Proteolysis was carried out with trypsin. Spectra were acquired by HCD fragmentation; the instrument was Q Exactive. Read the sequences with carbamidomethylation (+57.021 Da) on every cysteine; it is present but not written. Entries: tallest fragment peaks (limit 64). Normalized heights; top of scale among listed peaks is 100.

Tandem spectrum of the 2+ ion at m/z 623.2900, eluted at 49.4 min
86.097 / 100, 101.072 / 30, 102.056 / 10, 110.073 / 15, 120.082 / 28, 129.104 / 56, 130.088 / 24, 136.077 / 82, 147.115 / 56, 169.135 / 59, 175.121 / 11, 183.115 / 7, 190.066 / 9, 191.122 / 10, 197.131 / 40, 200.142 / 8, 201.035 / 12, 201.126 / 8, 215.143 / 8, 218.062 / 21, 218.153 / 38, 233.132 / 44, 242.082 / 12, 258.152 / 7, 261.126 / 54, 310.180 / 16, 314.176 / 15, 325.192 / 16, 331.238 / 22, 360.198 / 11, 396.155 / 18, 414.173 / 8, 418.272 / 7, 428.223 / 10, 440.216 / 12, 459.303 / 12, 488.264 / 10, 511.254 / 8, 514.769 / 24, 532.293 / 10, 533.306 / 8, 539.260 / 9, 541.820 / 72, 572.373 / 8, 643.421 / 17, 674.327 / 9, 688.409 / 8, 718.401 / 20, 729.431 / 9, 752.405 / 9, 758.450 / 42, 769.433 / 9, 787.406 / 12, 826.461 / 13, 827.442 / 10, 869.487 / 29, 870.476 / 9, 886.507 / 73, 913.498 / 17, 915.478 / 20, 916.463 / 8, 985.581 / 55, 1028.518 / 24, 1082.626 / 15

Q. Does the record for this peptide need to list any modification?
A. No, none.

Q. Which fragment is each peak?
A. 86.10 [immonium L/I], 120.08 [immonium F], 129.10 [y1-H2O+], 130.09 [y1-NH3+], 147.12 [y1+], 190.07 [a2+], 200.14 [y2-H2O+], 201.13 [y2-NH3+], 218.06 [b2+], 218.15 [y2+], 331.24 [y3+], 418.27 [y4+], 752.41 [y7-NH3+], 769.43 [y7+], 826.46 [y8+], 913.50 [y9+], 1028.52 [y10+]

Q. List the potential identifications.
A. GCDSGFGFSLAK
Certainty: high, 99%

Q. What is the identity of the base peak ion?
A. That peak, m/z 86.097, is immonium L/I: the immonium ion of leucine or isoleucine.

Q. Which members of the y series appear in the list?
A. y1, y2, y3, y4, y7, y8, y9 and y10.

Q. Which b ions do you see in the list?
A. b2.

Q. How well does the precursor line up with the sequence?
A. The error is +12.7 ppm, given a calculated m/z of 623.2821.